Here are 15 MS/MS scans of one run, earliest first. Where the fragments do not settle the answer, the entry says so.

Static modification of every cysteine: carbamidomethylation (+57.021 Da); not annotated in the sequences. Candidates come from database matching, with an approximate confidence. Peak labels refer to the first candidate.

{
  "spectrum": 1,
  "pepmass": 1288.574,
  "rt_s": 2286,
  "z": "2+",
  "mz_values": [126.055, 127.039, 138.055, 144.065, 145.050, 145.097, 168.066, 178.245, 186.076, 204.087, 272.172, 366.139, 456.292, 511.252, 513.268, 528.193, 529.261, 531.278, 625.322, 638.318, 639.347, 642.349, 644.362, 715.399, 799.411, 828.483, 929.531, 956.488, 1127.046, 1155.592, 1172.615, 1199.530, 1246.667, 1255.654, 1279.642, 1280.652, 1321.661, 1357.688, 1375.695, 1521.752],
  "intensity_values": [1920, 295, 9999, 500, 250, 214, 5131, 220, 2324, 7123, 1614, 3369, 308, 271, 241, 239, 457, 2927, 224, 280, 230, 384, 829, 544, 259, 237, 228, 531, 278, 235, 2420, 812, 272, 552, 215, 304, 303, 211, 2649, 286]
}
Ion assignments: 531.278 is y5, 644.362 is y6, 715.399 is y7, 828.483 is y8, 929.531 is y9, 529.261 is b5, 642.349 is b6, 513.268 is y5-H2O, 511.252 is b5-H2O, 625.322 is b6-NH3, 138.055 is ox HexNAc fragment, 144.065 is ox HexNAc fragment, 168.066 is ox HexNAc-2H2O, 186.076 is ox HexNAc-H2O, 204.087 is ox HexNAc, 366.139 is ox HexHexNAc, 528.193 is ox Hex2HexNAc, 1172.615 is Y0, 1375.695 is Y1, 1521.752 is Y1+Fuc
Ranking:
  N[Glycan:HexNAc3Hex4Fuc1]ETLALPAESK, probability 90%
Explained intensity: 81% | Bond coverage: 5 of 10 | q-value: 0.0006 | Source protein: Target of Nesh-SH3 (ABI3BP, Q7Z7G0) | Location: 306-316

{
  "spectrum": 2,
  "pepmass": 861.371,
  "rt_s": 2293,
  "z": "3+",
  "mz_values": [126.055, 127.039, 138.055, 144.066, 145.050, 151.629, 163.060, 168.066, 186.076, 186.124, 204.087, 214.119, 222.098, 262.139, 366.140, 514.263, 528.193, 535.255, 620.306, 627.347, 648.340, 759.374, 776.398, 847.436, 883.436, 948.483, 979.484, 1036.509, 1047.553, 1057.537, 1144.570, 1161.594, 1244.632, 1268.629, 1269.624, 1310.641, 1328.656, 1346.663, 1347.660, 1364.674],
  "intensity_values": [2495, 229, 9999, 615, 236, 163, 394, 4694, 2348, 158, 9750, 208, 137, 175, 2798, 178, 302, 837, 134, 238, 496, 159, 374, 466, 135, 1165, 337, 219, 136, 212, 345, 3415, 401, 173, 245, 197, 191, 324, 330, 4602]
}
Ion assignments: 262.139 is y2, 535.255 is y4, 648.340 is y5, 776.398 is y6, 847.436 is y7, 948.483 is y8, 1047.553 is y9, 214.119 is b2, 514.263 is b5, 627.347 is b6, 759.374 is y6-NH3, 883.436 is b8-NH3, 186.124 is a2, 138.055 is ox HexNAc fragment, 144.066 is ox HexNAc fragment, 168.066 is ox HexNAc-2H2O, 186.076 is ox HexNAc-H2O, 204.087 is ox HexNAc, 366.140 is ox HexHexNAc, 528.193 is ox Hex2HexNAc, 1161.594 is Y0, 1364.674 is Y1
Ranking:
  N[Glycan:HexNAc3Hex5]VTAQICIDK isolated at M+1, probability 90%
Explained intensity: 86% | Bond coverage: 7 of 9 | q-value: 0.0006 | Source protein: Collagen alpha-1(VI) chain (COL6A1, P12109) | Location: 804-813

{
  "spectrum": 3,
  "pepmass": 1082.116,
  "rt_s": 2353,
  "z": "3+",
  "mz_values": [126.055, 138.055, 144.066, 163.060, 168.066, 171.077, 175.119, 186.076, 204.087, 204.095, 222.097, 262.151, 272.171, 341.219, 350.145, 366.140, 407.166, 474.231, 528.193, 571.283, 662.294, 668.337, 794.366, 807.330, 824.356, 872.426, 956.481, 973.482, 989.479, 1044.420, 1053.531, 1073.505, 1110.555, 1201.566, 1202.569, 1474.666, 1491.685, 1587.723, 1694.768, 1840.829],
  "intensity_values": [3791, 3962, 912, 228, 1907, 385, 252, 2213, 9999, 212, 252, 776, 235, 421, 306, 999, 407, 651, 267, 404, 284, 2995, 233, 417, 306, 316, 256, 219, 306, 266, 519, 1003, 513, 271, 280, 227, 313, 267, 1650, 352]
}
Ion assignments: 175.119 is y1, 262.151 is y2, 474.231 is y4, 571.283 is y5, 668.337 is y6, 872.426 is y8, 973.482 is y9, 824.356 is b7, 807.330 is b7-NH3, 138.055 is ox HexNAc fragment, 144.066 is ox HexNAc fragment, 168.066 is ox HexNAc-2H2O, 186.076 is ox HexNAc-H2O, 204.087 is ox HexNAc, 366.140 is ox HexHexNAc, 528.193 is ox Hex2HexNAc, 1491.685 is Y0, 1694.768 is Y1, 1840.829 is Y1+Fuc
Ranking:
  FENQTGFPPPDSR with an N-glycan of about 1753 Da, composition not settled, probability 90%

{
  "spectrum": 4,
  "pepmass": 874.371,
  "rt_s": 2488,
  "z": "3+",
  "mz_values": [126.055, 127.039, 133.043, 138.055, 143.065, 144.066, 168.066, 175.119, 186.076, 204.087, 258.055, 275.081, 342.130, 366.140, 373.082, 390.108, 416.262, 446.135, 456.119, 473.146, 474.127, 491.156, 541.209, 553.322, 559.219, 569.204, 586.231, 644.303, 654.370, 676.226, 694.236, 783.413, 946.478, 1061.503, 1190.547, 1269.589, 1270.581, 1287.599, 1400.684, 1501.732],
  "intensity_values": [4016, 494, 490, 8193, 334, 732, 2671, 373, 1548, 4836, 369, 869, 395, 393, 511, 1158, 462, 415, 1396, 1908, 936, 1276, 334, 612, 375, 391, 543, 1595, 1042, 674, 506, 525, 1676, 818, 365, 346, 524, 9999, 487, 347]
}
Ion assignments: none made
Ranking: none found

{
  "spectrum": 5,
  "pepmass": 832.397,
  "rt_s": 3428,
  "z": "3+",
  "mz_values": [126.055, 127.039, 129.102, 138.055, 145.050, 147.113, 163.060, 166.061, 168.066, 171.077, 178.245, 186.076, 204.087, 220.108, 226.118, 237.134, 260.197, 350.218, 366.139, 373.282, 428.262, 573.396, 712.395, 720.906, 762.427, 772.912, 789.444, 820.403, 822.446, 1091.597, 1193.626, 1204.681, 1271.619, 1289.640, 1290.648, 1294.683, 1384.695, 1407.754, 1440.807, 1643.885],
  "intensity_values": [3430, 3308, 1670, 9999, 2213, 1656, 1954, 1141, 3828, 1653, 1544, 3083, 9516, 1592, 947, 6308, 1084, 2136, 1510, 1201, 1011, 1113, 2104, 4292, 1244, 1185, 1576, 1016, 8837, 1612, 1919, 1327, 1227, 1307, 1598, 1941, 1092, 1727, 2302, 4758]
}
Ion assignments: 147.113 is y1, 260.197 is y2, 373.282 is y3, 573.396 is y5, 1091.597 is y10, 1204.681 is y11, 237.134 is b2, 350.218 is b3, 129.102 is y1-H2O, 138.055 is ox HexNAc fragment, 168.066 is ox HexNAc-2H2O, 186.076 is ox HexNAc-H2O, 204.087 is ox HexNAc, 366.139 is ox HexHexNAc, 720.906 is Y0++, 822.446 is Y1++, 1440.807 is Y0, 1643.885 is Y1
Ranking:
  VHIN[Glycan:HexNAc2Hex4]TTSDSILLK, probability 90%
Explained intensity: 64% | Bond coverage: 6 of 12 | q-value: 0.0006 | Source protein: Target of Nesh-SH3 (ABI3BP, Q7Z7G0) | Location: 34-46

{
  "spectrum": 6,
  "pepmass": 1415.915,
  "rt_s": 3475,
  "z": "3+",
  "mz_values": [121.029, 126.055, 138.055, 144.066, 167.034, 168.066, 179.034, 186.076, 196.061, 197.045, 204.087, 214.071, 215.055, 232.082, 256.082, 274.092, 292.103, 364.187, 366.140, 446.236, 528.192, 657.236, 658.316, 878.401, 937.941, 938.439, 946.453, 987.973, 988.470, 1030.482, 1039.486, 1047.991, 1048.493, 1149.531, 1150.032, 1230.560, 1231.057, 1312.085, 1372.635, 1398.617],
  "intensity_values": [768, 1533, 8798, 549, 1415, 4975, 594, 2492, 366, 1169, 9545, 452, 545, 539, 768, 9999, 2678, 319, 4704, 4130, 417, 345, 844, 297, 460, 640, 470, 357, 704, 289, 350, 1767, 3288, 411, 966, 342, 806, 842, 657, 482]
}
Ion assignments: 446.236 is y4, 658.316 is y6, 878.401 is y8, 364.187 is b3, 138.055 is ox HexNAc fragment, 144.066 is ox HexNAc fragment, 168.066 is ox HexNAc-2H2O, 186.076 is ox HexNAc-H2O, 204.087 is ox HexNAc, 366.140 is ox HexHexNAc, 528.192 is ox Hex2HexNAc, 946.453 is Y0++, 1047.991 is Y1++, 1149.531 is Y2++, 1230.560 is Y3++, 1048.493 is Y1++ isotope, 1150.032 is Y2++ isotope, 1231.057 is Y3++ isotope
Ranking:
  TVYVHANQTGYPDPSSR with an N-glycan of about 2353 Da, composition not settled, taking the precursor as the M+1 isotope peak, probability 90%

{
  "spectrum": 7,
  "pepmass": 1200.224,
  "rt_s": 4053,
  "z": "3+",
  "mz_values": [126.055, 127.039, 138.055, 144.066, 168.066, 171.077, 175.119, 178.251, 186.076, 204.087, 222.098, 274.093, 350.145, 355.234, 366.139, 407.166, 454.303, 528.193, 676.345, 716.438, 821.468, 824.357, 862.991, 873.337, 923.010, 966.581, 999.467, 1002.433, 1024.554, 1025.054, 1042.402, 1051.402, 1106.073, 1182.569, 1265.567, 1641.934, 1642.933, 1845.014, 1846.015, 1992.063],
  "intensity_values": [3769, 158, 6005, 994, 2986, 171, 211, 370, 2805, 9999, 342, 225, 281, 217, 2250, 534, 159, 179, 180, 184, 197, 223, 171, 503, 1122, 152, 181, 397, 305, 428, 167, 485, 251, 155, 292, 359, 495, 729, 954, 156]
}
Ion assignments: 355.234 is b3, 454.303 is b4, 716.438 is b6, 966.581 is b8, 138.055 is ox HexNAc fragment, 144.066 is ox HexNAc fragment, 168.066 is ox HexNAc-2H2O, 186.076 is ox HexNAc-H2O, 204.087 is ox HexNAc, 366.139 is ox HexHexNAc, 528.193 is ox Hex2HexNAc, 821.468 is Y0++, 923.010 is Y1++, 1024.554 is Y2++, 1641.934 is Y0, 1845.014 is Y1, 1025.054 is Y2++ isotope, 1642.933 is Y0 isotope, 1846.015 is Y1 isotope
Ranking:
  LLQVVYLHSNNITK carrying about 1956 Da of N-glycan of unsettled composition, taking the precursor as the M+1 isotope peak, probability 90%

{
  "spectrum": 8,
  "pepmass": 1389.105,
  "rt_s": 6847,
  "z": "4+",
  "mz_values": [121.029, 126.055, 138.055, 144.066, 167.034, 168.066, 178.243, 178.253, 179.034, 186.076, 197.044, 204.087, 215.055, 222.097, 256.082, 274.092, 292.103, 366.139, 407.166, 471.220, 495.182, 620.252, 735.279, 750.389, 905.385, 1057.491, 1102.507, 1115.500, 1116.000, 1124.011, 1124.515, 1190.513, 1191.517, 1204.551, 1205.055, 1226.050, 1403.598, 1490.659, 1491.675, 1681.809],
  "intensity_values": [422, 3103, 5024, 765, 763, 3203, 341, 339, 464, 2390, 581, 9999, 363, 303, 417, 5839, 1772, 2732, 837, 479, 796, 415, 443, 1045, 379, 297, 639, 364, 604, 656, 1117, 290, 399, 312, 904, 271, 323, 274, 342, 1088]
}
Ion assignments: none made
Ranking: no peptide assigned

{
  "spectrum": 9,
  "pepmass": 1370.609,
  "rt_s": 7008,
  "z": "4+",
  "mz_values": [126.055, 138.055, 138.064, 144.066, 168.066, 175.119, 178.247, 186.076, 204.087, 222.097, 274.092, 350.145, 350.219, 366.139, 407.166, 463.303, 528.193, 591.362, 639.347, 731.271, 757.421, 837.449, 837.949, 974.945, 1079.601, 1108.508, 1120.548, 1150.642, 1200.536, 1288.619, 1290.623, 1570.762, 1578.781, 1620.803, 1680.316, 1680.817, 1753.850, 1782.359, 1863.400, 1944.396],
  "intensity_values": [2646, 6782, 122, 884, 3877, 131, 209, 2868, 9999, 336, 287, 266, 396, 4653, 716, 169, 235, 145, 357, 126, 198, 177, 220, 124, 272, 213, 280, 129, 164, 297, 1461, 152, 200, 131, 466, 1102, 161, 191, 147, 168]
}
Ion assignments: 175.119 is y1, 639.347 is y5, 350.219 is b3, 463.303 is b4, 591.362 is b5, 1079.601 is b9, 1150.642 is b10, 138.055 is ox HexNAc fragment, 144.066 is ox HexNAc fragment, 168.066 is ox HexNAc-2H2O, 186.076 is ox HexNAc-H2O, 204.087 is ox HexNAc, 366.139 is ox HexHexNAc, 528.193 is ox Hex2HexNAc, 1120.548 is Y1+++, 1578.781 is Y0++, 1680.316 is Y1++, 1680.817 is Y1++ isotope
Ranking:
  VIHLQFNNIASITDDTFCKANDTSYIR with an N-glycan of about 2321 Da, composition not settled, taking the precursor as the M+2 isotope peak, probability 90%

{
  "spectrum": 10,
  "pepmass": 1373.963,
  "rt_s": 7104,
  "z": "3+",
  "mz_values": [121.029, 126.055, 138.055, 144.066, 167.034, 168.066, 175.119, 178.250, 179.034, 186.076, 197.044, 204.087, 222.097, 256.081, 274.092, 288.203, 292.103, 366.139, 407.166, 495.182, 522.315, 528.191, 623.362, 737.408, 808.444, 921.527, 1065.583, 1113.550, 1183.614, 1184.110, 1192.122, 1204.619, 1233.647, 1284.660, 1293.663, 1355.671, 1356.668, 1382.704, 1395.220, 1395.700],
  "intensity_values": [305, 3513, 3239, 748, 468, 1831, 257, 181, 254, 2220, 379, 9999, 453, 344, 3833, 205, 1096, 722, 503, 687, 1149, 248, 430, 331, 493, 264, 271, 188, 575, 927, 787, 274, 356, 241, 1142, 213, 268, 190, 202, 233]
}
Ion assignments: 175.119 is y1, 288.203 is y2, 522.315 is y4, 623.362 is y5, 737.408 is y6, 808.444 is y7, 921.527 is y8, 1065.583 is y10, 1204.619 is b12, 138.055 is ox HexNAc fragment, 144.066 is ox HexNAc fragment, 168.066 is ox HexNAc-2H2O, 186.076 is ox HexNAc-H2O, 204.087 is ox HexNAc, 366.139 is ox HexHexNAc, 528.191 is ox Hex2HexNAc, 1192.122 is Y0++, 1293.663 is Y1++
Ranking:
  LGLSFNSISAVDNGSLANTPHLR plus an N-glycan near 1737 Da; its composition is open, probability 90%

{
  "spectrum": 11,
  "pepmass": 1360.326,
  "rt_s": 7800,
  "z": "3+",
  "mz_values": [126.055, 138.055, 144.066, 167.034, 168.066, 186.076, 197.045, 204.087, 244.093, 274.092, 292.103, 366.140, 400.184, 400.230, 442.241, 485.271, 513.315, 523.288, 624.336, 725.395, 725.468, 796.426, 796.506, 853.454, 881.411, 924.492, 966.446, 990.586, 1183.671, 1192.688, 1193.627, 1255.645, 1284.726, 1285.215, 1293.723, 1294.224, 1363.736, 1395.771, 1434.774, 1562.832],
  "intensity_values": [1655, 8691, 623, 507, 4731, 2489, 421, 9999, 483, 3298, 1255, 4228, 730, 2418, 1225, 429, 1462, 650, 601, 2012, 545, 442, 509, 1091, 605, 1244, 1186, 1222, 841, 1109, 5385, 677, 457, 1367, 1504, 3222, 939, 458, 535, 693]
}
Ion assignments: none made
Ranking: none found

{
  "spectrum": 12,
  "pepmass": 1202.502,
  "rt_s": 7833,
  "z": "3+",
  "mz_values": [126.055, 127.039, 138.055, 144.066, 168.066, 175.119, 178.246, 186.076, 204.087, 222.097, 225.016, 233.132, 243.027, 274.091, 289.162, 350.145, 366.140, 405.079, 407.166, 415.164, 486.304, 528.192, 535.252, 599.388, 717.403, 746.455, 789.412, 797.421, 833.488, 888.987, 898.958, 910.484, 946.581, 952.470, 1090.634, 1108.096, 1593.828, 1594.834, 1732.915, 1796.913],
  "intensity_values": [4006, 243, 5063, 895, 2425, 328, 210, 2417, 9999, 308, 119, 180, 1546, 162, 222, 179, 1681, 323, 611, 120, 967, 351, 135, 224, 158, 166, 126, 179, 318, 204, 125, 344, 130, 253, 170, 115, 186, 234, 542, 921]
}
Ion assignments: 175.119 is y1, 486.304 is y4, 599.388 is y5, 746.455 is y6, 833.488 is y7, 946.581 is y8, 1090.634 is y10, 233.132 is a2, 138.055 is ox HexNAc fragment, 144.066 is ox HexNAc fragment, 168.066 is ox HexNAc-2H2O, 186.076 is ox HexNAc-H2O, 204.087 is ox HexNAc, 366.140 is ox HexHexNAc, 528.192 is ox Hex2HexNAc, 797.421 is Y0++, 898.958 is Y1++, 1593.828 is Y0, 1796.913 is Y1, 1594.834 is Y0 isotope
Ranking:
  M[Oxidation]IENGSLSFLPTLR, glycosylated (about 2011 Da of glycan, composition uncertain), taking the precursor as the M+1 isotope peak, probability 90%

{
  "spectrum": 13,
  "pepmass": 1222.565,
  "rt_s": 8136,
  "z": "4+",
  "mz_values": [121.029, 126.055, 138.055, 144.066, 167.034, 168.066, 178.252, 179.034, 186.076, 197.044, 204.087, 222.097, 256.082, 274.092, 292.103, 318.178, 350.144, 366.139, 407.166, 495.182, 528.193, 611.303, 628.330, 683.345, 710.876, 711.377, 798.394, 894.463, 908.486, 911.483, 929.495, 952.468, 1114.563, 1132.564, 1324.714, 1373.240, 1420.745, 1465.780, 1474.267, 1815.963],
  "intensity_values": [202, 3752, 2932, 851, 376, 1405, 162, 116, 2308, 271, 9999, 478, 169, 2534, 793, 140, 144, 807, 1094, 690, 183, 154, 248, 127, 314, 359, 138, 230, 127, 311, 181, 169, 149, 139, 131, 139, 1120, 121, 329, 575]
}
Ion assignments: none made
Ranking: no confident match

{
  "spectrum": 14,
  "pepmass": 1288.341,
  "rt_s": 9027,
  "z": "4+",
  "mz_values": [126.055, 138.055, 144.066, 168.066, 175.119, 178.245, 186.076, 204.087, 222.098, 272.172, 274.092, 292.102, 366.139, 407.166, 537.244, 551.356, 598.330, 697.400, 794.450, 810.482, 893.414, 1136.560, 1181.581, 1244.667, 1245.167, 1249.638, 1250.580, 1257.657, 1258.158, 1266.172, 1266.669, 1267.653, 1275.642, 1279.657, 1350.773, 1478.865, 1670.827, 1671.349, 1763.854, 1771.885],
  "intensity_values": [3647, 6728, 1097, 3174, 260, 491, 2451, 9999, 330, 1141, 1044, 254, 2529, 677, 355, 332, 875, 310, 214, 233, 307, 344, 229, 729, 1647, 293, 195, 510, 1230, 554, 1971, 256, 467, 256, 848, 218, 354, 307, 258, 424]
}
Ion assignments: none made
Ranking: unassigned

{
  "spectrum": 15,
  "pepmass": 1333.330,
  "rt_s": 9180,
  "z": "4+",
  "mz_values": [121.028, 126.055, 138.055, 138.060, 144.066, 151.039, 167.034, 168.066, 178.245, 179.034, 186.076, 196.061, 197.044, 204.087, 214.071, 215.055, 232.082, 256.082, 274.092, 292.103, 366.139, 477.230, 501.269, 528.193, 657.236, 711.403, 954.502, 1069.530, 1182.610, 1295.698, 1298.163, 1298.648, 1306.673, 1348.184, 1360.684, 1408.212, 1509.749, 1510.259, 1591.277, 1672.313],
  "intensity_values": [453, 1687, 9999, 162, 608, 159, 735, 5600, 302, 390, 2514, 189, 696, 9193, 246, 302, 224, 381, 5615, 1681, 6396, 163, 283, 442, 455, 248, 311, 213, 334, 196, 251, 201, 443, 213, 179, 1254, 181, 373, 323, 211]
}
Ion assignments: 477.230 is y4, 954.502 is y8, 1069.530 is y9, 1182.610 is y10, 1295.698 is y11, 138.055 is ox HexNAc fragment, 144.066 is ox HexNAc fragment, 168.066 is ox HexNAc-2H2O, 186.076 is ox HexNAc-H2O, 204.087 is ox HexNAc, 366.139 is ox HexHexNAc, 528.193 is ox Hex2HexNAc, 1306.673 is Y0++, 1408.212 is Y1++, 1509.749 is Y2++, 1510.259 is Y2++ isotope
Ranking:
  AFENVTDLQWLILDHNLLENSK plus an N-glycan near 2718 Da; its composition is open, probability 90%

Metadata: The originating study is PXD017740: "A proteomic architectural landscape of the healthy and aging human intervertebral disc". Sample source (organism): Homo sapiens. Spatial proteomics of human lumbar intervertebral discs from a young and an aged cadaver, sampling 11 locations (outer and inner annulus fibrosus, nucleus pulposus and transition zone) across three disc levels to build a reference proteome and describe age-related changes. Proteins were digested with trypsin. Acquisition details: instrument Orbitrap Fusion Lumos, fragmentation HCD.